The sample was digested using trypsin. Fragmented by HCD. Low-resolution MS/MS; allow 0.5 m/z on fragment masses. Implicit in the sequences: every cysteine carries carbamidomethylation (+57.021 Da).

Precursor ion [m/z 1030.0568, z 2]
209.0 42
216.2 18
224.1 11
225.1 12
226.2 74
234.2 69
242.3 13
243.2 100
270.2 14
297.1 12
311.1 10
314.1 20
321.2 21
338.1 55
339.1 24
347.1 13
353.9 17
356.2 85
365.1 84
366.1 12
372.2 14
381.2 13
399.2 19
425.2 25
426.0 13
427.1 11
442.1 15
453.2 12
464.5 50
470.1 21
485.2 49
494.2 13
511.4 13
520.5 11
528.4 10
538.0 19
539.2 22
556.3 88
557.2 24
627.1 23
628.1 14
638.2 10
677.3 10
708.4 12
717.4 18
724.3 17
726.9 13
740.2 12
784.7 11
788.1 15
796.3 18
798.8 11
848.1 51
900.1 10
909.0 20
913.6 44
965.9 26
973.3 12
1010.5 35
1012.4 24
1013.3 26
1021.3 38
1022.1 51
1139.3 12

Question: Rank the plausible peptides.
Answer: NKLEAPAPIDRNIYVMSK (very strong)

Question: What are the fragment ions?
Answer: 225.1: b2-H2O+ | 234.2: y2+ | 243.2: b2+ | 338.1: b3-H2O+ | 347.1: y3-H2O+ | 356.2: b3+ | 365.1: y3+ | 366.1: y3+ M+1 | 485.2: b4+ | 539.2: b5-NH3+ | 556.3: b5+ | 557.2: b5+ M+1 | 627.1: y5+ | 724.3: b7+ | 788.1: y14++ | 848.1: b15++ | 909.0: y16++ | 913.6: b16++ | 973.3: y17++ | 1010.5: y8+ | 1021.3: p-H2O++

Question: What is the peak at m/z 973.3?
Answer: m/z 973.3, ion y17++, the last 17 residues (KLEAPAPIDRNIYVMSK), charge 2+.

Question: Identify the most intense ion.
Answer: Peak at m/z 243.2, assigned b2+: the first 2 residues (NK), charge 1+.

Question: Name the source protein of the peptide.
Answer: Glutamine synthetase (glnA, P12425), residues 360 to 377.

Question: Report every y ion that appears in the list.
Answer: y2, y3, y5, y8, y14, y16 and y17.